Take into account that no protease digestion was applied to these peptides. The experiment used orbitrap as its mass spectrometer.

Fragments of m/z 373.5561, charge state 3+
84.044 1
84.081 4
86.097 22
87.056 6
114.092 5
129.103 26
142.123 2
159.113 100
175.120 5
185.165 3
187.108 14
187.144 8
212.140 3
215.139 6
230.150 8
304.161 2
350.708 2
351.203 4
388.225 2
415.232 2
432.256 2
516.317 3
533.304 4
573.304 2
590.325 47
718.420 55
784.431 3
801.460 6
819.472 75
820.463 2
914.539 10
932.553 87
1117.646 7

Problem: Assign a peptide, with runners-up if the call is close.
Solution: SVITKGTKER, confident, 99%

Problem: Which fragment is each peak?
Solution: 175.120 = y1 +R; 304.161 = y2 +E; 432.256 = y3 +K; 533.304 = y4 +T; 590.325 = y5 +G; 718.420 = y6 +K; 819.472 = y7 +T; 932.553 = y8 +I; 516.317 = y9^2+ +V; 187.108 = b2 +SV; 415.232 = y3-NH3; 573.304 = y5-NH3; 350.708 = y6-H2O^2+; 351.203 = y6-NH3^2+; 801.460 = y7-H2O; 914.539 = y8-H2O; 159.113 = a2; 187.144 = internal-IT-CO; 212.140 = internal-TK-H2O; 215.139 = internal-IT; 230.150 = internal-TK; 84.044 = imm. E-H2O; 84.081 = imm. K-NH3; 86.097 = imm. L/I